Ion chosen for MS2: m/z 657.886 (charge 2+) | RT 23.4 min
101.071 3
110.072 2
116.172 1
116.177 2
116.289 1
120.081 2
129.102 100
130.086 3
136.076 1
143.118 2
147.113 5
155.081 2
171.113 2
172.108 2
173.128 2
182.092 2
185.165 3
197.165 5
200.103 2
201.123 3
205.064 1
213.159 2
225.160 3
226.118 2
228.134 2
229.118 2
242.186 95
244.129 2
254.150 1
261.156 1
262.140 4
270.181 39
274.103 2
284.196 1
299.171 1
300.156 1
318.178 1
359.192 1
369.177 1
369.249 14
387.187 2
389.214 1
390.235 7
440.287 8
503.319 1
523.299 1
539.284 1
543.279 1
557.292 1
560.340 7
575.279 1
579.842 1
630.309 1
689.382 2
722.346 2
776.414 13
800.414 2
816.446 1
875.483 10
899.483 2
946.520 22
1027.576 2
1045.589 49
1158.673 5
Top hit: [+57.0215]-VIVAVSEGIKDK - favoured
Neutral mass: 1313.757 Da
Peak annotations:
101.071 3 ?
110.072 2 ?
116.172 1 ?
116.177 2 ?
116.289 1 ?
120.081 2 ?
129.102 100 a(1)
130.086 3 y(1)-NH3
136.076 1 ?
143.118 2 internal VA-CO
147.113 5 y(1)
155.081 2 ?
171.113 2 internal VA
172.108 2 ?
173.128 2 ?
182.092 2 ?
185.165 3 internal IV-CO
197.165 5 ?
200.103 2 ?
201.123 3 ?
205.064 1 ?
213.159 2 internal IV
225.160 3 ?
226.118 2 ?
228.134 2 ?
229.118 2 ?
242.186 95 a(2)
244.129 2 y(2)-H2O
254.150 1 ?
261.156 1 ?
262.140 4 y(2)
270.181 39 b(2)
274.103 2 internal SEG
284.196 1 internal IVA
299.171 1 ?
300.156 1 internal EGI
318.178 1 ?
359.192 1 ?
369.177 1 ?
369.249 14 b(3)
387.187 2 internal AVSE
389.214 1 ?
390.235 7 y(3)
440.287 8 b(4)
503.319 1 y(4)
523.299 1 y(10)²⁺
539.284 1 ?
543.279 1 ?
557.292 1 ?
560.340 7 y(5)
575.279 1 ?
579.842 1 y(11)²⁺
630.309 1 ?
689.382 2 y(6)
722.346 2 ?
776.414 13 y(7)
800.414 2 ?
816.446 1 ?
875.483 10 y(8)
899.483 2 ?
946.520 22 y(9)
1027.576 2 y(10)-H2O
1045.589 49 y(10)
1158.673 5 y(11)

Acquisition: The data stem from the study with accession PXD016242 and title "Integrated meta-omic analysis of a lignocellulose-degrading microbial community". Sample details: organism: SEM1b microbial consortium (Ruminiclostridium thermocellum, Coprothermobacter proteolyticus, Methanothermobacter thermautotrophicus and others); material: cells from culture; medium: spruce cellulose medium; time: 23 h. Digest: trypsin. The measurements used Q Exactive as the mass spectrometer and HCD for fragmentation.